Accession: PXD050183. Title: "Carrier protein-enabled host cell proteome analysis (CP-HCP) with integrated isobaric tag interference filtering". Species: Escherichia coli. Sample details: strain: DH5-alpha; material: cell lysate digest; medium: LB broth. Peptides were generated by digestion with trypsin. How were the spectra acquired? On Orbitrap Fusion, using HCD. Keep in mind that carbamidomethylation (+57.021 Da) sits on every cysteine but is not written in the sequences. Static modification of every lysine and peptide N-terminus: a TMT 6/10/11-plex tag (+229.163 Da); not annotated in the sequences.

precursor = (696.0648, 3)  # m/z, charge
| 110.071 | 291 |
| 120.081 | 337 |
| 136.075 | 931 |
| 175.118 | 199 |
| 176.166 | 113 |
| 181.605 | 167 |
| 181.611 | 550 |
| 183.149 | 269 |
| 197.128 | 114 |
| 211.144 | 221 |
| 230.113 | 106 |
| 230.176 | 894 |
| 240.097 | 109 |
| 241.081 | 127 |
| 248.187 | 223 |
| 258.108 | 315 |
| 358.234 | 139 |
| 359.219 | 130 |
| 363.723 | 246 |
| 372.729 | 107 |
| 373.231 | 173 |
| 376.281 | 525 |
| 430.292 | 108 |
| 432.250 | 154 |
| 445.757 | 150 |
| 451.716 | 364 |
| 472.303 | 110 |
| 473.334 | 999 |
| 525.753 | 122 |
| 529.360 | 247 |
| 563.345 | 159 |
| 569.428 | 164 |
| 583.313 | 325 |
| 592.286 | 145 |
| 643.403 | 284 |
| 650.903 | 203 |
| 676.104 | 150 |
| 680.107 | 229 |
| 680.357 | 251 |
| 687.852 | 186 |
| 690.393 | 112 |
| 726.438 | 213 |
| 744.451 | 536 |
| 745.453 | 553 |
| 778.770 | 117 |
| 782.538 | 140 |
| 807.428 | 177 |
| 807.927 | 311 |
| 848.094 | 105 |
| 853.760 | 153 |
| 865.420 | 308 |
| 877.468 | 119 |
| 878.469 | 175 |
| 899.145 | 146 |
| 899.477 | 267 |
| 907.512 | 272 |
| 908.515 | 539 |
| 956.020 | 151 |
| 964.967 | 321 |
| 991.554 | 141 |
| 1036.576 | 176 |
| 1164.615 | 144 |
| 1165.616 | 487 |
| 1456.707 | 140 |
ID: HYQDEFAAIPLVPK - 90%
Calculated mass: 2085.1665 Da; Mass error: +2.9 ppm; Bond coverage: 4 of 13; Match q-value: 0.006; From protein: Cell division protein DedD (dedD, P09549); Precursor neutral mass: 2085.173 Da; Residues whose order the peaks leave open: H1-E5, F6-I9, P10-V12
Fragment matches: 376.281 y1; 473.334 y2; 782.538 y5; 451.716 b5(2+); 807.428 b12(2+); 690.393 precursor-NH3(3+); 110.071 immonium H; 120.081 immonium F; 136.075 immonium Y; 807.927 b12(2+) 13C